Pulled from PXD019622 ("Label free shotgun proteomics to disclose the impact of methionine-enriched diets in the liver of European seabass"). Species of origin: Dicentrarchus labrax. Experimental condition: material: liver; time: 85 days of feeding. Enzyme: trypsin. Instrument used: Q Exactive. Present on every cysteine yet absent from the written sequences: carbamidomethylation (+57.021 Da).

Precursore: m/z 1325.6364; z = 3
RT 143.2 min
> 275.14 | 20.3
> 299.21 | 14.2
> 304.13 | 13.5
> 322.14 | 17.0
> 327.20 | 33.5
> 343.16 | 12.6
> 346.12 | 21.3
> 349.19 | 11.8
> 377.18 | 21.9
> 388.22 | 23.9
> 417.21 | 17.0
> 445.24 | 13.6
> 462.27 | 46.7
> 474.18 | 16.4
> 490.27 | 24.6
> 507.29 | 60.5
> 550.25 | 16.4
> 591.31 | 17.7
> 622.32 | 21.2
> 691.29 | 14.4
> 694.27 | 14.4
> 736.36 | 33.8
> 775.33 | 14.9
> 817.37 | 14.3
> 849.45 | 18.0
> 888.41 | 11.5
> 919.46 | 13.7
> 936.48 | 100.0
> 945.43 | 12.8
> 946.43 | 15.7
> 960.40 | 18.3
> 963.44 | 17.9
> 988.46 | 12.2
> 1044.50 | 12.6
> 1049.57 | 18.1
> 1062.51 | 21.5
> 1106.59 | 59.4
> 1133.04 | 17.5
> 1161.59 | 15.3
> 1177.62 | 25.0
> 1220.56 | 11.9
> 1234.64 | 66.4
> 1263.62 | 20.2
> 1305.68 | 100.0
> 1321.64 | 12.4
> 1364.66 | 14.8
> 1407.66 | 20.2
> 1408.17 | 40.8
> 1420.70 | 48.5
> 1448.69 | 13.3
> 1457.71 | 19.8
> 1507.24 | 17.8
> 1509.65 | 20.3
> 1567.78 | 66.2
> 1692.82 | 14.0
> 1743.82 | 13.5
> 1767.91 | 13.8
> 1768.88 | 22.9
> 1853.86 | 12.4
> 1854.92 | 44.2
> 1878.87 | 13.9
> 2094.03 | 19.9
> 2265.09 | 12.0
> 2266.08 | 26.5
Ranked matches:
1) GVLGYTEDQVVSSDFIGDTHSSIFDAGAGISLNDNFVK | 0.99
PTMs: none; Theoretical neutral mass: 3973.8858 Da; Precursor mass error: +0.4 ppm; Explained intensity: 73%; Cleavages seen: 21 of 37; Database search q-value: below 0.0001; Source protein: Glyceraldehyde-3-phosphate dehydrogenase (gapdhs, A0A8C4DAI2); Residues: 312-349; Precursor neutral mass: 3973.887 Da; Order not shown by the fragments: G1-G4, E7-Q9, S12-I16, G17-H20, S22-I23, N35-K38
Explained peaks: 936.48 (y8) | 1305.68 (y13) | 1234.64 (y12) | 1567.78 (y15) | 507.29 (y4) | 1106.59 (y10) | 1420.70 (y14) | 462.27 (a5) | 1854.92 (y18) | 1408.17 (y27++ isotope) | 736.36 (y6) | 327.20 (b4) | 2266.08 (y22 isotope) | 1177.62 (y11) | 490.27 (b5) | 1062.51 (b10) | 346.12 (internal TED) | 622.32 (y5) | 1407.66 (y27++) | 1049.57 (y9) | 849.45 (y7) | 963.44 (b9) | 591.31 (b6) | 1133.04 (y22++) | 322.14 (internal GYT) | 474.18 (internal TEDQ) | 1161.59 (b11) | 817.37 (b8-H2O) | 299.21 (a4) | 1692.82 (y32++) | 1767.91 (y17) | 919.46 (y8-NH3) | 304.13 (internal GYT-H2O) | 1448.69 (y28-NH3++) | 945.43 (b9-H2O) | 343.16 (internal DQV) | 1044.50 (b10-H2O) | 2265.09 (y22)